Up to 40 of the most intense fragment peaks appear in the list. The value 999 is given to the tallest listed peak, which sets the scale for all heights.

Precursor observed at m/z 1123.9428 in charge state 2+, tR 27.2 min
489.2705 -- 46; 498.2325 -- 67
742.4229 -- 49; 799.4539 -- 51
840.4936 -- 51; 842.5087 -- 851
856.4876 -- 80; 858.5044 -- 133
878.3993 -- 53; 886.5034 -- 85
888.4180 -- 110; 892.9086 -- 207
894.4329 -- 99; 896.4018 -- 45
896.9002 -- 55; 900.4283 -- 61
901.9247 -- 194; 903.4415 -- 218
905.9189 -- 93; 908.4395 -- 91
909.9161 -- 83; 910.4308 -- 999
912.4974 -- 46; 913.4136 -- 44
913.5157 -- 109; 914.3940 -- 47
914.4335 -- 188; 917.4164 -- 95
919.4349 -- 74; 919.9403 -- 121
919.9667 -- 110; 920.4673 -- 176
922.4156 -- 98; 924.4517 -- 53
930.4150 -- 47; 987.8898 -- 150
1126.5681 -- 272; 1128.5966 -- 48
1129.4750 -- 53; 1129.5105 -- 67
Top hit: SGGAPGAGGESSTEEEDESHDEL (60%)
Interpreted peaks: 498.2325 (b7) | 987.8898 (y19(2+))

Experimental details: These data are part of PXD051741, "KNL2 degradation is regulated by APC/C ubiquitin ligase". The sample was obtained from Arabidopsis thaliana. Experimental condition: extract: IgG bead affinity purification, in-gel tryptic digest. Protein digestion was performed with trypsin. The experiment used maXis as its mass spectrometer.